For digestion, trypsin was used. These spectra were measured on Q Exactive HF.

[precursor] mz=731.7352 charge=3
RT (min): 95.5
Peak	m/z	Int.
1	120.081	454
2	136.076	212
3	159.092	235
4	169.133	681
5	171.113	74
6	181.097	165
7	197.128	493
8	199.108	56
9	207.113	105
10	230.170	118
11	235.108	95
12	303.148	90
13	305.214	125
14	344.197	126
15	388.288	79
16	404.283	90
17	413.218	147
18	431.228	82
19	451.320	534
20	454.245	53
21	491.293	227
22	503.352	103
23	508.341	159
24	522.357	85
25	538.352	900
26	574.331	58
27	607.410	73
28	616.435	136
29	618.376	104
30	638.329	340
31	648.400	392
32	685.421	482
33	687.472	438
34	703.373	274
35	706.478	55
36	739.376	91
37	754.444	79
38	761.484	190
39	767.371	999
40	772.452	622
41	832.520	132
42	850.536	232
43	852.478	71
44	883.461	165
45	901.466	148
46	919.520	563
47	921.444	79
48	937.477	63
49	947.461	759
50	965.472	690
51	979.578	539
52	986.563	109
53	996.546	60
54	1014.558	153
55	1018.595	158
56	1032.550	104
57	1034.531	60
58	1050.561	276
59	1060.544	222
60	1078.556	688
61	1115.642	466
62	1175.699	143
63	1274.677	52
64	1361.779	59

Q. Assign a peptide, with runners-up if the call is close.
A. (+304.21)-WM(+15.99)EPTIPVFSFSK(+304.21) (high)

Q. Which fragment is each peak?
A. 120.08 -> imm F, 159.09 -> imm W, 169.13 -> internal-PV-CO, 171.11 -> internal-PT-CO, 181.10 -> internal-PT-H2O, 197.13 -> internal-PV, 199.11 -> internal-PT, 207.11 -> internal-FS-CO, 235.11 -> internal-FS, 305.21 -> whole tag, 344.20 -> internal-PVF, 431.23 -> internal-PVFS, 451.32 -> y1, 491.29 -> b1, 538.35 -> y2, 574.33 -> b2-CH4SO, 638.33 -> b2, 685.42 -> y3, 703.37 -> b3-CH4SO, 739.38 -> a3, 754.44 -> y4-H2O, 767.37 -> b3, 772.45 -> y4, 919.52 -> y5, 937.48 -> a5, 947.46 -> b5-H2O, 965.47 -> b5, 1014.56 -> b6-CH4SO, 1018.60 -> y6, 1050.56 -> a6, 1060.54 -> b6-H2O, 1078.56 -> b6, 1115.64 -> y7, 1274.68 -> b8

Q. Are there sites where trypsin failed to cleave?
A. None.

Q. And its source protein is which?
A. Protein O-glucosyltransferase 1 (Poglut1, G3V9D0), residues 140 to 152.